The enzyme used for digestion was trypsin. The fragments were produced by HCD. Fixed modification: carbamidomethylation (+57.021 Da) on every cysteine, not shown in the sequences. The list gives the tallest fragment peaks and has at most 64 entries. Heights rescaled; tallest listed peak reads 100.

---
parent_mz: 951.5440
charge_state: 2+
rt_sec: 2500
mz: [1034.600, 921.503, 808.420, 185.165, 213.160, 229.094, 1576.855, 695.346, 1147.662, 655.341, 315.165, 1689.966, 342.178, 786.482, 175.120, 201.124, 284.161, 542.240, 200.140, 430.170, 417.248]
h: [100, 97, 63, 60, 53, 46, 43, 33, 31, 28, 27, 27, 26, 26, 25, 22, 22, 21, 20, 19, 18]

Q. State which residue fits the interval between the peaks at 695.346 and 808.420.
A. The spacing comes out at 113.074. That corresponds to leucine or isoleucine (L/I), residue mass 113.084.

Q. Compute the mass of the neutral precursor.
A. It comes to 1901.073 Da, via (m/z − 1.00728) × 2.

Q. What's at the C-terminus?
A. Arginine, symbol R.

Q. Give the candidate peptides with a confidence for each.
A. LVLSNNNIIIIYDLER [confident]

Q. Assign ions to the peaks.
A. 175.120: y1 | 417.248: y3 | 695.346: y5 | 808.420: y6 | 921.503: y7 | 1034.600: y8 | 1147.662: y9 | 1576.855: y13 | 213.160: b2 | 185.165: a2 | 201.124: internal LS | 229.094: internal NN | 342.178: internal NNI | 430.170: internal SNNN

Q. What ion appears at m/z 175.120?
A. m/z 175.120 is labelled y1, which refers to the last residue (R), charge 1+.